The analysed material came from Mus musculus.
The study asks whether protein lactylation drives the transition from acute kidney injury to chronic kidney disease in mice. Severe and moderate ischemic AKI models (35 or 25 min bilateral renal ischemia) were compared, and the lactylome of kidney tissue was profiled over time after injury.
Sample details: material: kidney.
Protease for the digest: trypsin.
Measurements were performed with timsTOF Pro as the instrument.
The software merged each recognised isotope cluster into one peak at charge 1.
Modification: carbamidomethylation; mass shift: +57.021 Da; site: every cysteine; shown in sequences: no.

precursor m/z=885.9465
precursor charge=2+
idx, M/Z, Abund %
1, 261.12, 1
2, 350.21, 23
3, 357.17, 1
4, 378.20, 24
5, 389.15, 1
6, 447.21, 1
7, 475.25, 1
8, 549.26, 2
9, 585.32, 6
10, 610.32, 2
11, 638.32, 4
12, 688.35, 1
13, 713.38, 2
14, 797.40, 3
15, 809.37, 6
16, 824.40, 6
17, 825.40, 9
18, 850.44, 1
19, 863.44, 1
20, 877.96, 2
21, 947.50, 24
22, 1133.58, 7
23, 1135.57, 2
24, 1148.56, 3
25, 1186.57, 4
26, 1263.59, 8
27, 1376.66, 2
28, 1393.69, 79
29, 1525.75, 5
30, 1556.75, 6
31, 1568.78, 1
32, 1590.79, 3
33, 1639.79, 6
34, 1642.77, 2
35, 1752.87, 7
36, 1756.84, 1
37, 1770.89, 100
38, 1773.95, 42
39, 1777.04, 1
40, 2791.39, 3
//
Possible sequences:
  K[hydroxyisobutyryl]YPYWPHQPIENL [0.90]
Mods: hydroxyisobutyrylation on K1; Calculated mass: 1769.8777 Da; Precursor error: +0.4 ppm; Backbone bonds with an ion: 10 of 12; Taxon: Mus musculus; Residues whose order the peaks leave open: P9-E11
Identified fragments:
* 261.12 = internal YP
* 350.21 = a2
* 357.17 = y3-H2O
* 378.20 = b2
* 475.25 = b3
* 549.26 = internal WPHQ
* 585.32 = y5
* 638.32 = b4
* 688.35 = y11-H2O++
* 713.38 = y6
* 809.37 = internal PYWPHQ
* 824.40 = b5
* 850.44 = y7
* 947.50 = y8
* 1133.58 = y9
* 1186.57 = b8
* 1376.66 = y11-NH3
* 1393.69 = y11
* 1525.75 = b11
* 1556.75 = y12
* 1639.79 = b12
* 1770.89 = p